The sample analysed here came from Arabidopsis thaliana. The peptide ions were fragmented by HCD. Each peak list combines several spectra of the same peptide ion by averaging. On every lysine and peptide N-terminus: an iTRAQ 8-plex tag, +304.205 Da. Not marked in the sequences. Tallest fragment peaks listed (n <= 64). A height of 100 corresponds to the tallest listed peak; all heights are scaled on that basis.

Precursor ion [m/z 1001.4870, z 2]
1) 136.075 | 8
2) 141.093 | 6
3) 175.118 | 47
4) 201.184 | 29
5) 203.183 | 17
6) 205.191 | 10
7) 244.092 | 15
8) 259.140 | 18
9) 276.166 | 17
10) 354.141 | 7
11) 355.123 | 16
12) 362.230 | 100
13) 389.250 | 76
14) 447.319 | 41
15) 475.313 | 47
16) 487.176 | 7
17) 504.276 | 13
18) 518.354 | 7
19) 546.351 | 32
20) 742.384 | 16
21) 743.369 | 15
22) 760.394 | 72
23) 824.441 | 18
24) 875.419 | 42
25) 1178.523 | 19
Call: GLAYDTSDDQQDITR, confident, 99%
Theoretical neutral mass: 2000.9594 Da | Share of listed intensity explained: 88% | Cleavages seen: 10 of 14 | Organism: Arabidopsis thaliana | Order not shown by the fragments: Y4-D5, T6-D8
Interpreted peaks:
1) 136.075 | 8 Imm-Y
2) 141.093 | 6 ?
3) 175.118 | 47 y1
4) 201.184 | 29 ?
5) 203.183 | 17 ?
6) 205.191 | 10 ?
7) 244.092 | 15 int DQ
8) 259.140 | 18 y2-NH3
9) 276.166 | 17 y2
10) 354.141 | 7 ?
11) 355.123 | 16 ?
12) 362.230 | 100 b1
13) 389.250 | 76 y3
14) 447.319 | 41 a2
15) 475.313 | 47 b2
16) 487.176 | 7 int DDQQ
17) 504.276 | 13 y4
18) 518.354 | 7 a3
19) 546.351 | 32 b3
20) 742.384 | 16 y6-H2O
21) 743.369 | 15 y6-NH3
22) 760.394 | 72 y6
23) 824.441 | 18 b5
24) 875.419 | 42 y7
25) 1178.523 | 19 y10